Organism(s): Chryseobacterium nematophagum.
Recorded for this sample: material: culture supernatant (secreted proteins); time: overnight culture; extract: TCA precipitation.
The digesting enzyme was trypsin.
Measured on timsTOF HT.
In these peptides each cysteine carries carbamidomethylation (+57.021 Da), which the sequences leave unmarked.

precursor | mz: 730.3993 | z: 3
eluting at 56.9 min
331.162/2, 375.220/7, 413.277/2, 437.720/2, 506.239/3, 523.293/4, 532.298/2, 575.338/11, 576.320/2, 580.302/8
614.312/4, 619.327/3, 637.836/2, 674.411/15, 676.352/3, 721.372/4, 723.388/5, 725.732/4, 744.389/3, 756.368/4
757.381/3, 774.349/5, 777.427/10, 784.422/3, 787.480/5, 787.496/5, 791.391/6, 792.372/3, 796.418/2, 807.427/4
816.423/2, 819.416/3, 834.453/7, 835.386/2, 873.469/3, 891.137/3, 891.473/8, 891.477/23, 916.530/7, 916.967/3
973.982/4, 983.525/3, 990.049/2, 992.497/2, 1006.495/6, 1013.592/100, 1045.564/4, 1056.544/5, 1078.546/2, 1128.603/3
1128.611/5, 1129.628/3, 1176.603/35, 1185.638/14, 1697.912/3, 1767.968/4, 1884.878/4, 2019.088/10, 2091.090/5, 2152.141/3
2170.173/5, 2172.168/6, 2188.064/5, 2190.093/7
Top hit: VASKPFFNLGDPELVTVLDK (prob. 99%)
Modifications: none; Neutral mass: 2188.176 Da; Stretches of unproven order: S3-F7, T16-V17, L18-K20
Assigned peaks: 375.220 is y3, 413.277 is LVTV internal, 437.720 is b8-17^2, 506.239 is PFFN internal, 575.338 is y5, 580.302 is b11-17^2, 619.327 is PFFNL internal, 674.411 is y6, 777.427 is b7, 787.496 is y7, 873.469 is b8-18, 891.473 is b8, 916.530 is y8, 1013.592 is y9, 1045.564 is y19^2, 1128.611 is y10, 1176.603 is b11, 1185.638 is y11, 1697.912 is b16-18, 2019.088 is y18